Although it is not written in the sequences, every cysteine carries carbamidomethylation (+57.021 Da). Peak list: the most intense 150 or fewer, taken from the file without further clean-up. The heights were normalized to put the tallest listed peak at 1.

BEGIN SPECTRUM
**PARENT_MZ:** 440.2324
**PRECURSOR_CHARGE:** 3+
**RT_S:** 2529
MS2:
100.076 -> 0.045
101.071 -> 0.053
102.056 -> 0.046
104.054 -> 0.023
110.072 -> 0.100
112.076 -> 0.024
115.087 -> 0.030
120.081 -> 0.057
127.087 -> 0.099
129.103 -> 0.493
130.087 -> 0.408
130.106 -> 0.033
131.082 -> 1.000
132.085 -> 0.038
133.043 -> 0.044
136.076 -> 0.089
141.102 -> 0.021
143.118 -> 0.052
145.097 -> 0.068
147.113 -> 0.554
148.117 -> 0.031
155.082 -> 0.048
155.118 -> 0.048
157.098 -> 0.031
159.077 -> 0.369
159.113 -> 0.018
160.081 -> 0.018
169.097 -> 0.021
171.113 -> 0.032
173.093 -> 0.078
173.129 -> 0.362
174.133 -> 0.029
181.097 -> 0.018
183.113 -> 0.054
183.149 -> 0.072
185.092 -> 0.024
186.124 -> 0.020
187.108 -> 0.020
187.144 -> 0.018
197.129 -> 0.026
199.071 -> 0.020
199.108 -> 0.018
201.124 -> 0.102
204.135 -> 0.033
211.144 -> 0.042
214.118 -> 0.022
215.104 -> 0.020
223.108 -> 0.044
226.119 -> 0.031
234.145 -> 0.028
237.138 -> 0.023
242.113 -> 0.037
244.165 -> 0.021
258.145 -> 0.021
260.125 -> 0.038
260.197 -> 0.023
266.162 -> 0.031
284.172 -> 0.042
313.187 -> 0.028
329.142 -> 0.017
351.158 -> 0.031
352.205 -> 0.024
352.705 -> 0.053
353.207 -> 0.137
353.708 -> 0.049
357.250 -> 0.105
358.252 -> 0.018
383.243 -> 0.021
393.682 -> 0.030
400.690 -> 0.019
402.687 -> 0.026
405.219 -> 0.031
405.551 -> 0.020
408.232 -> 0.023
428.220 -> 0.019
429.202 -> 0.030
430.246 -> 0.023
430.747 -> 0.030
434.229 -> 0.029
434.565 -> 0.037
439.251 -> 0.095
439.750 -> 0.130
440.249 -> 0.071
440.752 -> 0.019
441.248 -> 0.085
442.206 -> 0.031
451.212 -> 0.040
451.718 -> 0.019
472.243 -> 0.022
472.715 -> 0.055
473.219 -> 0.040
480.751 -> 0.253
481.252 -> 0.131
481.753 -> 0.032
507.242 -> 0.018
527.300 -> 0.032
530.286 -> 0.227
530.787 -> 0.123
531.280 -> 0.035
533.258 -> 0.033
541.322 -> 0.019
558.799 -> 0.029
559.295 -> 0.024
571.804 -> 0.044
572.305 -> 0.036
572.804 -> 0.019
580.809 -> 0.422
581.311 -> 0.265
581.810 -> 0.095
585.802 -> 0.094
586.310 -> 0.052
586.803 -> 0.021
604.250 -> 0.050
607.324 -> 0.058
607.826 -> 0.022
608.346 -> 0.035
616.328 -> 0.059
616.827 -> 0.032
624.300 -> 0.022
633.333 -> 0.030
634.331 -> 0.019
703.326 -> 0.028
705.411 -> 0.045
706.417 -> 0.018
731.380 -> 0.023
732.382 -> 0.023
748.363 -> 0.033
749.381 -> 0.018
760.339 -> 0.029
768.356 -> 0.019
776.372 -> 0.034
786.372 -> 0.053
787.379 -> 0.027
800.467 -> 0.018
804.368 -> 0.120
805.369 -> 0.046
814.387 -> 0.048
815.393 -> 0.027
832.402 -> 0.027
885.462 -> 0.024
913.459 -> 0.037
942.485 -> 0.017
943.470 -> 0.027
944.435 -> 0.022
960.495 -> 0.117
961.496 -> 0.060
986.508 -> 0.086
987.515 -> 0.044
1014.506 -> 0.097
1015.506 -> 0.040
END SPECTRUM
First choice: SATVCERGTPIK [secure, 99%]
Molecular formula: C54H95N17O19S | Error: +3.2 ppm | Matched intensity: 66% | Cleavages seen: 9 of 11 | From protein: Stromal cell-derived factor 2 (SDF2, Q99470) | Location: 76-87 | Protein's organism: Homo sapiens
Ions assigned: y(1)+ 147.11; y(2)+ 260.20; y(3)+ 357.25; y(7)+ 800.47; y(8)+ 960.50; y(8)++ 480.75; y(9)++ 530.29; y(10)++ 580.81; y(11)++ 616.33; b(2)+ 159.08; b(3)+ 260.13; b(7)+ 804.37; b(7)++ 402.69; y(1)-H2O+ 129.10; y(1)-NH3+ 130.09; y(8)-H2O+ 942.49; y(8)-NH3+ 943.47; y(8)-NH3++ 472.24; y(10)-H2O++ 571.80; y(11)-H2O++ 607.32; b(3)-H2O+ 242.11; b(7)-H2O++ 393.68; b(9)-H2O+ 944.44; b(9)-H2O++ 472.72; a(2)+ 131.08; a(7)+ 776.37; parent-H2O+++ 434.23; internal AT-CO 145.10; internal AT-H2O 155.08; internal TP-CO 171.11; internal AT 173.09; internal TV-CO 173.13; internal TP-H2O 181.10; internal TV-H2O 183.11; internal PI-CO 183.15; internal TP 199.11; internal TV 201.12; internal PI 211.14; imm(E) 102.06; imm(C(cam)) 133.04; y(1)-H2O+ 13C 130.11; a(2)+ 13C 132.09; y(1)+ 13C 148.12; b(2)+ 13C 160.08; internal TV-CO 13C 174.13; y(3)+ 13C 358.25; parent-H2O+++ 13C 434.57; b(9)-H2O++ 13C 473.22; y(8)++ 13C 481.25; y(8)++ 13C2 481.75; y(9)++ 13C 530.79; y(10)-H2O++ 13C 572.31; y(10)-H2O++ 13C2 572.80; y(10)++ 13C 581.31; y(10)++ 13C2 581.81; y(11)-H2O++ 13C 607.83; y(11)++ 13C 616.83; b(7)+ 13C 805.37; y(8)+ 13C 961.50

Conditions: The sample was sourced from Homo sapiens. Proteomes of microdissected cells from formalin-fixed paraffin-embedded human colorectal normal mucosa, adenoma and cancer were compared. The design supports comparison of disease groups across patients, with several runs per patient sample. The sample: material: colorectal tissue, microdissected cells (FFPE); clinical group: adenoma. The enzyme used for digestion was trypsin. How were the ions fragmented? By HCD.